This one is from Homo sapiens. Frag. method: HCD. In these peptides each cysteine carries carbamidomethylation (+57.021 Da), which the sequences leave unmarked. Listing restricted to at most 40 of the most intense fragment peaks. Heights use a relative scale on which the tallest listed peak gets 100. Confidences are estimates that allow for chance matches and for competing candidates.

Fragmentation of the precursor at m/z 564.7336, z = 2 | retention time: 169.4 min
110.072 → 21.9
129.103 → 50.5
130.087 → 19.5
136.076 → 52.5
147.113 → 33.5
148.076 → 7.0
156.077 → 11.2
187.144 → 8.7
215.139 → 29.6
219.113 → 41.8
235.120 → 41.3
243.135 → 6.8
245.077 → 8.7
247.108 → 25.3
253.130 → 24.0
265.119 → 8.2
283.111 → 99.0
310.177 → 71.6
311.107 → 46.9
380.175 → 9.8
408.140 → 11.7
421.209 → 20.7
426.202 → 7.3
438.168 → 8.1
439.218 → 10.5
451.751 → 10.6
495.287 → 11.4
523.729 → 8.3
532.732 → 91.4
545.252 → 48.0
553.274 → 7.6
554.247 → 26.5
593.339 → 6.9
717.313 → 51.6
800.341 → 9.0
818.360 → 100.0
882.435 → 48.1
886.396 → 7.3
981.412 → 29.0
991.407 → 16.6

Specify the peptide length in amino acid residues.
The peptide is 8 residues long.

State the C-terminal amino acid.
K = lysine.

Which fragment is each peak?
* 818.360 = y6
* 283.111 = a2
* 532.732 = precursor-CH4SO++
* 310.177 = y2
* 136.076 = immonium Y
* 717.313 = y5
* 129.103 = y1-H2O
* 311.107 = b2
* 147.113 = y1
* 554.247 = y4
* 247.108 = b2-CH4SO
* 421.209 = y3-H2O
* 130.087 = y1-NH3
* 408.140 = internal YDE
* 439.218 = y3
* 800.341 = y6-H2O
* 245.077 = internal DE
* 265.119 = internal YT

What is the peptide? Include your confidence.
M[+15.9949]YTYDEYK
Match confidence: 99%

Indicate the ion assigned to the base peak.
For m/z 818.360, the assignment is y6: the last 6 residues (TYDEYK), charge 1+.